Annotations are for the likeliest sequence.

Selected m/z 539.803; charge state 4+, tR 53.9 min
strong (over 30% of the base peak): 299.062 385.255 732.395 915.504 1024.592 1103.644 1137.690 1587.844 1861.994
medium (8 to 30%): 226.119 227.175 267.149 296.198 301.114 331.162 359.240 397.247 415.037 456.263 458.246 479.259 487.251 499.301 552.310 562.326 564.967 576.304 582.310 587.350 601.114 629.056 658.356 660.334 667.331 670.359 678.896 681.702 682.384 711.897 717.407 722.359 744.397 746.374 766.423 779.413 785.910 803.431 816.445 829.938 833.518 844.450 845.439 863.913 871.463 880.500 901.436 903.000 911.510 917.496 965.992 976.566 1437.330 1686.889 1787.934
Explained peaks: 385.255: y3+ +PIR; 499.301: y4+ +N; 717.407: y6+ +FA; 915.504: y8+ +PT; 1587.844: y13+; 1686.889: y14+ +V; 681.702: y17+++ +LDK; 227.175: b2+ +IL; 785.910: y13-NH3++; 816.445: b7-NH3+; 917.496: b8-NH3+; 711.897: b12-NH3++
Leading candidate: ILDKVTYTLH[+57.0215]PTFANPIR, 30% / other, 70%
Precursor neutral mass: 2155.183 Da

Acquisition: The sample was prepared from Candida albicans. Glass-bead lysis, then 12% SDS-PAGE with 8 gel fractions per lane and in-gel tryptic digestion. C18 nanoLC with a 92 min gradient on a Q Exactive, DDA top-10 HCD. Reinjections used exclusion lists of the most abundant peptides. For digestion, trypsin was used. MS used: Q Exactive.